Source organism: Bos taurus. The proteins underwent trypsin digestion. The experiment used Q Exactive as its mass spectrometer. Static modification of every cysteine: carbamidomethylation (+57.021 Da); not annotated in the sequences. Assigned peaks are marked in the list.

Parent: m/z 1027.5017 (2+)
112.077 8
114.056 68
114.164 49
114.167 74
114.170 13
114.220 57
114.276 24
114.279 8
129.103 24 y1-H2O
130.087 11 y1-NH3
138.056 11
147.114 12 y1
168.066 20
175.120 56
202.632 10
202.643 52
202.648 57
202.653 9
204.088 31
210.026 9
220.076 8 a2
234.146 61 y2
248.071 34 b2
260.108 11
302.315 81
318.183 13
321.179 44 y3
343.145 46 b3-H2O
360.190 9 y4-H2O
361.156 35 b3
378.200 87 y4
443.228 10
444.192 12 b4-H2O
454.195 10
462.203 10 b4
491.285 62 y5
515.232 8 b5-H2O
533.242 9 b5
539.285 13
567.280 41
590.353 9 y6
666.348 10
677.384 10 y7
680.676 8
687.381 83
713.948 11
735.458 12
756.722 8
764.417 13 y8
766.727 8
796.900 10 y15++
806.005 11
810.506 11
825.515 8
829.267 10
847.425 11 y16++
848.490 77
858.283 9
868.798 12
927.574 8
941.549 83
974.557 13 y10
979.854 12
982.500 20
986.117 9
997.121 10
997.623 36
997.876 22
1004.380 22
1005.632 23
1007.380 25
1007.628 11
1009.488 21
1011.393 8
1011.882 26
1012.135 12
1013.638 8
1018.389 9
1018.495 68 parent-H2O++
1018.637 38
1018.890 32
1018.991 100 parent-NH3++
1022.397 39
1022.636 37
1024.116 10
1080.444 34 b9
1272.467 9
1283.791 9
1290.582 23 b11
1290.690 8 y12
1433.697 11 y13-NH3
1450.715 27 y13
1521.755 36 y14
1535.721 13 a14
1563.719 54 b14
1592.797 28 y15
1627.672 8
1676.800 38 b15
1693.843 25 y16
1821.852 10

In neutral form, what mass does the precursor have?
The expression (m/z − 1.00728) × 2 evaluates to 2052.989 Da.

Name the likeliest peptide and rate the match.
CSLTAACCRPLSSVLGSSK
How sure: secure, 99%

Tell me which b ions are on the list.
b2, b3, b4, b5, b9, b11, b14 and b15.